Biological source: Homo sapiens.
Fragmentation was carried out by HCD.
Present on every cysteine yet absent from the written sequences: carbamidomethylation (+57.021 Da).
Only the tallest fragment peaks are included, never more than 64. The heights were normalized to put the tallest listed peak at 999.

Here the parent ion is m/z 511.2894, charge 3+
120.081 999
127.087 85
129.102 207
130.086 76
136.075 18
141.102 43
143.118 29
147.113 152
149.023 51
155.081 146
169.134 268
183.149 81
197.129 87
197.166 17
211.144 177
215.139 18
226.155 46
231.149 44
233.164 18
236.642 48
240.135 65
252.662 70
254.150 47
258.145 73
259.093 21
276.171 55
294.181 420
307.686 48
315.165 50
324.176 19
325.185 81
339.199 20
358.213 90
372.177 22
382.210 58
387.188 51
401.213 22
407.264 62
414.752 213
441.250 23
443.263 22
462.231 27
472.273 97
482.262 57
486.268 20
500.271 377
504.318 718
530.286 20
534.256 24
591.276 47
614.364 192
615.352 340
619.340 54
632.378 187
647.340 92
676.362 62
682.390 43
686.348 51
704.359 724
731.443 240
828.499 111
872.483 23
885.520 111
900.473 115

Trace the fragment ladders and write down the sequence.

Precursor m/z = 511.2894, charge = 3+, neutral mass = 1530.846 Da.

y ions read from the C-terminal end; the starting point is water plus a proton (19.018):
y1 147.113: +128.095 = K
y2 294.181: +147.068 = F
y3 407.264: +113.083 = L/I
y4 504.318: +97.054 = P
y5 632.378: +128.060 = Q
y6 731.443: +99.065 = V
y7 828.499: +97.056 = P
y8 885.520: +57.021 = G
Subtract the last y ion from the whole peptide (MH+): 646.33 = a gap (residues unknown)

b series, read from the N-terminus, beginning at a proton (1.007):
b2 258.145: +257.138 = a mass that would fit E + K, or R + T
b3 387.188: +129.043 = E
b4 500.271: +113.083 = L/I
b5 647.340: +147.069 = F
b6 704.359: +57.019 = G
b8 900.473: +196.114 = a mass that would fit P + V

What the steps support is {257.138}ELFGPVQPLFK; they leave the rest open. Each L may be isoleucine.

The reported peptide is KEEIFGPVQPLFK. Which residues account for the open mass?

257.138: KE, 257.138 by calculation
Total: 1530.845 Da calculated, 1530.846 Da from the precursor.

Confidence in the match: very high
Peak annotations:
120.081,immonium F
127.087,int(GP-CO)
129.102,y1-H2O
130.086,y1-NH3
147.113,y1
155.081,int(GP)
169.134,int(PV-CO)
183.149,int(PL-CO)
197.129,int(PV)
211.144,int(PL)
240.135,b2-H2O
252.662,y4²⁺
254.150,int(GPV)
258.145,b2
259.093,int(EE)
276.171,y2-H2O
294.181,y2
315.165,b5-H2O²⁺
324.176,b5²⁺
325.185,int(PVQ)
358.213,int(PLF)
372.177,int(EEI)
382.210,int(GPVQ)
387.188,b3
401.213,b7²⁺
407.264,y3
414.752,y7²⁺
443.263,y8²⁺
472.273,a4
482.262,b4-H2O
486.268,int(QPLF)
500.271,b4
504.318,y4
615.352,y5-NH3
619.340,a5
632.378,y5
647.340,b5
676.362,a6
682.390,int(PVQPLF)
686.348,b6-H2O
704.359,b6
731.443,y6
828.499,y7
872.483,a8
885.520,y8
900.473,b8